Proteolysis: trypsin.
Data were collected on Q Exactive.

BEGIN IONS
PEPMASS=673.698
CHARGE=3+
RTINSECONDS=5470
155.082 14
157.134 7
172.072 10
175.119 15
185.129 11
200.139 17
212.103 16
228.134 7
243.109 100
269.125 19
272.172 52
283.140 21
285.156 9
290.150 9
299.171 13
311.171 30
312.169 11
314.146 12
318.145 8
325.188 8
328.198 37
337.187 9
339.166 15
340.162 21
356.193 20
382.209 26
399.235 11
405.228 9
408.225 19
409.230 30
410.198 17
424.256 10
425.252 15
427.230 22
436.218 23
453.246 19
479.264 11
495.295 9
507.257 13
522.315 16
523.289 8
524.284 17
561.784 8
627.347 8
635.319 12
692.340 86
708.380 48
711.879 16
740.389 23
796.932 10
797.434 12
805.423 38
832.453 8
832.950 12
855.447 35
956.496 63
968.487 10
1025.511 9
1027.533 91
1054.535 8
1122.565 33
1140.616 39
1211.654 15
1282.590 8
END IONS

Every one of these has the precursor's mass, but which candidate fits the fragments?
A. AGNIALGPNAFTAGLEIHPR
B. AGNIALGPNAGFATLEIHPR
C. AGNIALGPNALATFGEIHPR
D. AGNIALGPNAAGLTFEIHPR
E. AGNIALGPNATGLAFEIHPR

Candidate C, AGNIALGPNALATFGEIHPR.

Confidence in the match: 0.99
Annotated peaks: {"b3": 243.11, "y9": 1027.53, "y8": 956.50, "y2": 272.17, "y6": 708.38, "y10": 1140.62, "a4": 328.20, "y7": 855.45, "y3": 409.23, "int. LGPN": 382.21, "y14 2+": 740.39, "b5": 427.23, "int. GPNA": 340.16, "int. PNA": 283.14, "b4": 356.19, "int. GPN": 269.13, "int. NI-CO": 200.14, "y13 2+": 711.88, "y4": 522.32, "int. PN": 212.10, "b4-NH3": 339.17, "y1": 175.12, "y11": 1211.65, "int. GP": 155.08, "int. NIA": 299.17, "y16 2+ iso1": 832.95, "y15 2+ iso1": 797.43, "int. IA": 185.13, "a5": 399.24, "y15 2+": 796.93, "int. GN": 172.07, "int. GNI": 285.16, "y16 2+": 832.45, "b6-NH3": 523.29, "int. IA-CO": 157.13, "int. NI": 228.13}
Probable second peptide in the scan: AGITVNAIC[+57.0215]PGYIGTEMVR (3+, m/z 674.68): y3 405.23, b7 627.35, y5 635.32, y6 692.34, y7 805.42, y8 968.49, y9 1025.51, b11 1054.54, y10 1122.57, y11 1282.59